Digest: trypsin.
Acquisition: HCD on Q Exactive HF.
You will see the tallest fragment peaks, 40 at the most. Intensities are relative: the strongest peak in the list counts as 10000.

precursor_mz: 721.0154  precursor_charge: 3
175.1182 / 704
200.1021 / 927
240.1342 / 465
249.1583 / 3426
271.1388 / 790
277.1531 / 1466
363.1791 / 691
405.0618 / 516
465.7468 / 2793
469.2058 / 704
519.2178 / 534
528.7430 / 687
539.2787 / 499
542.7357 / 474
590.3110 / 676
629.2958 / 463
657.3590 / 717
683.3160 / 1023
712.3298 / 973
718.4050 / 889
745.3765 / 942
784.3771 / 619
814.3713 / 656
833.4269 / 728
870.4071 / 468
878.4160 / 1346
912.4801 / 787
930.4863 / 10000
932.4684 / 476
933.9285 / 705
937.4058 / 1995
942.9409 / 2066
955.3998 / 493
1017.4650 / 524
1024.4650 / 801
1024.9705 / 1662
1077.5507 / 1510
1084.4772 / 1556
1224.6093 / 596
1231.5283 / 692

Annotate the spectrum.
- y_3, 363.1791
- y_5, 590.3110
- y_6, 718.4050
- y_7, 833.4269
- y_8, 930.4863
- y_8^2, 465.7468
- y_9, 1077.5507
- y_9^2, 539.2787
- y_10, 1224.6093
- y_13^2, 814.3713
- y_14^2, 878.4160
- y_15^2, 942.9409
- y_16^2, 1024.4650
- y_16^3, 683.3160
- b_2, 277.1531
- b_7, 937.4058
- b_7^2, 469.2058
- b_8, 1084.4772
- b_8^2, 542.7357
- b_9, 1231.5283
- y_8-18, 912.4801
- y_15-18^2, 933.9285
- a_2, 249.1583
- y_16^2 M+1, 1024.9705

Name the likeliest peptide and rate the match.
{"LYEKDC[Carbamidomethyl]QFFPDKVQSEK": "confident, 99%"}